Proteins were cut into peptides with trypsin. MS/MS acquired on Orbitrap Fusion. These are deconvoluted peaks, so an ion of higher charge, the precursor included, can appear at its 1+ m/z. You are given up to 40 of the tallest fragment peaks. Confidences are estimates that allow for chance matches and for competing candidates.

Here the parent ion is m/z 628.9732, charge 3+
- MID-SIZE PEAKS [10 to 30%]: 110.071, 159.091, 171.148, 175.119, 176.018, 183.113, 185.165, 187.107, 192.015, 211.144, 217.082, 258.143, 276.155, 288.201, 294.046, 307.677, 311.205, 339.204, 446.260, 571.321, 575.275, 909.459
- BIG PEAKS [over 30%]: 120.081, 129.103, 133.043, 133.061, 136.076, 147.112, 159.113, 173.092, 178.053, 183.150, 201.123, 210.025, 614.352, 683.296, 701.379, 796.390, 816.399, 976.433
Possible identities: {"KDFEYIIC[+57.0215]DSPAGIEK": "99%"}
Modified residues: carbamidomethylation on C8 | Elemental formula: C84H129N19O28S | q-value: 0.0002
Annotation: y(1) at 147.11 | y(2) at 276.16 | y(4) at 446.26 | y(6) at 614.35 | y(6)^2 at 307.68 | y(7) at 701.38 | y(8) at 816.40 | y(9) at 976.43 | b(5) at 683.30 | b(6) at 796.39 | b(7) at 909.46 | y(1)-H2O at 129.10 | y(2)-H2O at 258.14 | internal PAGI at 339.20 | F immonium at 120.08 | C(cam) immonium at 133.04 | Y immonium at 136.08